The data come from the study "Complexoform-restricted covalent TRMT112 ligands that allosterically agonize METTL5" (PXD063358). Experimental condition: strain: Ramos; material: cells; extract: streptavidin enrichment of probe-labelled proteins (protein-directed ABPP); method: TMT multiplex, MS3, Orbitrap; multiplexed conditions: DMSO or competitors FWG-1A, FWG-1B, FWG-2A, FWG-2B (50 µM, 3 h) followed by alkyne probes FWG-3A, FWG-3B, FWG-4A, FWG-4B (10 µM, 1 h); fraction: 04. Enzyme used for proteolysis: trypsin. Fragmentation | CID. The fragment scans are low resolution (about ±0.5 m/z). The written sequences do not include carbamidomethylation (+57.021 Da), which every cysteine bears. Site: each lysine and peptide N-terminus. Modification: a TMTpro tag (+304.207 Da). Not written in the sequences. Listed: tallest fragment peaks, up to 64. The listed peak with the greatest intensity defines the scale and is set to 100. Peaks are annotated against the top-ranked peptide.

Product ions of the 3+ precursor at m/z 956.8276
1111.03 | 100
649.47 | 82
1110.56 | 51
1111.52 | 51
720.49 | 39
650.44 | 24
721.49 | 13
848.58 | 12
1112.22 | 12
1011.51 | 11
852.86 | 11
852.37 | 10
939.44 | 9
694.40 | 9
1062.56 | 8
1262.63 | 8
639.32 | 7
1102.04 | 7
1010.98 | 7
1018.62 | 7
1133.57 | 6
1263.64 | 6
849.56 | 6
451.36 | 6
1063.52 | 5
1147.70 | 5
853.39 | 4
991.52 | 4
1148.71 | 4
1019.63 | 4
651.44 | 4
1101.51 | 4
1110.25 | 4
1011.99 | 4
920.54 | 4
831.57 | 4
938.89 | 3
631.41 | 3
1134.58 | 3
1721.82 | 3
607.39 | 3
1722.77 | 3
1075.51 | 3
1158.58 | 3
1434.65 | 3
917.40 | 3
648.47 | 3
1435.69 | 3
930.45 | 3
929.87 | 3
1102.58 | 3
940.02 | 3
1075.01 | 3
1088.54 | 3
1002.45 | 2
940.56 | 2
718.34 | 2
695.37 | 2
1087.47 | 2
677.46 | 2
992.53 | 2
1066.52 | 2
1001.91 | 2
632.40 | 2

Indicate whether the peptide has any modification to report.
No, nothing to report.

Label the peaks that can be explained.
y(1) +K	451.36
y(3) +PT	649.47
y(4) +A	720.49
y(5) +Q	848.58
y(7) +GL	1018.62
y(8) +E	1147.70
y(16) 2+	939.44
b(3) +NTS	607.39
b(4) +S	694.40
b(6) +PE	920.54
b(7) +A	991.52
b(8) +A	1062.56
b(9) +A	1133.57
b(10) +E	1262.63
b(12) +GD	1434.65
b(15) +STV	1721.82
b(18) 2+ +EGL	1010.98
b(19) 2+ +Q	1075.01
b(20) 2+ +A	1111.03
y(3)-H2O	631.41
y(5)-NH3	831.57
b(4)-NH3	677.46
b(15)-H2O 2+	852.37
b(20)-H2O 2+	1101.51
y(3) 13C	650.44
b(4) 13C	695.37
y(4) 13C	721.49
y(5) 13C	849.56
b(7) 13C	992.53
y(7) 13C	1019.63
b(8) 13C	1063.52
b(9) 13C	1134.58
y(8) 13C	1148.71
b(10) 13C	1263.64
b(12) 13C	1435.69
b(15) 13C	1722.77

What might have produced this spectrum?
* NTSSPEAAAEGDSTVEGLQAPTK [99%]